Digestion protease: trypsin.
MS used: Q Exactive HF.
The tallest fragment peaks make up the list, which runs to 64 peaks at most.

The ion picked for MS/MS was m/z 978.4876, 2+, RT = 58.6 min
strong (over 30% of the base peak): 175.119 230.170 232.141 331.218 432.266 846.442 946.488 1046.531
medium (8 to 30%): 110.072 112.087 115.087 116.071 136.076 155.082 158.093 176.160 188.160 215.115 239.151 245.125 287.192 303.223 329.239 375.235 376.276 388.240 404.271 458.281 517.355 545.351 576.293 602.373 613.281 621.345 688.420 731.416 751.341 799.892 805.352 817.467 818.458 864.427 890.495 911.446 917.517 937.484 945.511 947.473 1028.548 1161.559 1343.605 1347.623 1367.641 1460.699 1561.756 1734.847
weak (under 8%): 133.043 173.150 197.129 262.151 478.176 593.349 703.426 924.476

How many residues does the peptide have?
The peptide has 15 residues.

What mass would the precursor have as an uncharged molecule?
Mass (neutral) 1954.961 Da, computed as (m/z − 1.00728) × 2.

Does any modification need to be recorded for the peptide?
Yes, record a TMT 6/10/11-plex tag on the N-terminus, oxidation on M8 and carbamidomethylation on C11.

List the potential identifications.
(+229.16)-TTLGEDVM(+15.99)LSC(+57.02)ELSR (99%)

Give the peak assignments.
112.09: Imm-R-NH3
133.04: Imm-C(cam)
158.09: y1-NH3
175.12: y1
230.17: whole tag
245.13: y2-NH3
262.15: y2
303.22: a1
331.22: b1
375.24: y3
404.27: a2
432.27: b2
517.36: a3
545.35: b3
602.37: b4
613.28: y10++
731.42: b5
751.34: y6
846.44: b6
864.43: y7
917.52: a7
945.51: b7
946.49: precursor-CH4SO++
1028.55: b8-CH4SO
1046.53: y9-CH4SO
1161.56: y10-CH4SO
1347.62: y12-CH4SO
1460.70: y13-CH4SO
1561.76: y14-CH4SO

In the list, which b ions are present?
b1, b2, b3, b4, b5, b6 and b7.

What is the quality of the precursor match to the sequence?
Expected m/z 978.4844; deviation +3.3 ppm.